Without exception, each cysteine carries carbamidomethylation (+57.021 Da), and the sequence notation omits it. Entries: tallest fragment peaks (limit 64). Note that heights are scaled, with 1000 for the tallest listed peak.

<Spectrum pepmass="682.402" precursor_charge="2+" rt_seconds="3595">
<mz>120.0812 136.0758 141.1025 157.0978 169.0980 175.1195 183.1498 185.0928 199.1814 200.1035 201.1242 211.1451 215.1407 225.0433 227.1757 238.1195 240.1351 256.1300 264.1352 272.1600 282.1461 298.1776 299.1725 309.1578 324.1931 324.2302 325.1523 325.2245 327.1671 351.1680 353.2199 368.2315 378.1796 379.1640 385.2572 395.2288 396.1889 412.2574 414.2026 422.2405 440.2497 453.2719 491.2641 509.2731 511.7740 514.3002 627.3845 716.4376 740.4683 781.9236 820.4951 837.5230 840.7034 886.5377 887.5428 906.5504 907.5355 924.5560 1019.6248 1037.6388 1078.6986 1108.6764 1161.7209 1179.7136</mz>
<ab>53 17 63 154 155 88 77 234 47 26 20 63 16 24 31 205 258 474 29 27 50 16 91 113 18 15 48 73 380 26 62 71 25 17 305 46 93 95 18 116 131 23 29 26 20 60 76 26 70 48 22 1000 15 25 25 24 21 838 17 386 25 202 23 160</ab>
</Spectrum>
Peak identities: 175.1195 [y1] | 385.2572 [y3] | 514.3002 [y4] | 627.3845 [y5] | 740.4683 [y6] | 837.5230 [y7] | 924.5560 [y8] | 1037.6388 [y9] | 1108.6764 [y10] | 1179.7136 [y11] | 185.0928 [b2] | 256.1300 [b3] | 327.1671 [b4] | 440.2497 [b5] | 368.2315 [y3-NH3] | 820.4951 [y7-NH3] | 906.5504 [y8-H2O] | 907.5355 [y8-NH3] | 1019.6248 [y9-H2O] | 238.1195 [b3-H2O] | 309.1578 [b4-H2O] | 422.2405 [b5-H2O] | 509.2731 [b6-H2O] | 157.0978 [a2] | 299.1725 [a4] | 412.2574 [a5] | 141.1025 [internal PA-CO] | 169.0980 [internal PA] | 183.1498 [internal PL-CO] | 199.1814 [internal LL-CO] | 201.1242 [internal LS] | 211.1451 [internal PL] | 227.1757 [internal LL] | 240.1351 [internal PAA] | 272.1600 [internal ALS] | 298.1776 [internal LSP] | 324.2302 [internal PLL] | 353.2199 [internal PAAL] | 453.2719 [internal PLLE]
Top candidate: SPAALSPLLEPIR, firm, 99%
Mods: none
Chemical formula: C62H106N16O18
Cleavages seen: 10 of 12
Species: Homo sapiens
Neutral mass: 1362.789 Da

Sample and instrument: The sample material stems from Homo sapiens. Fragmentation used: HCD.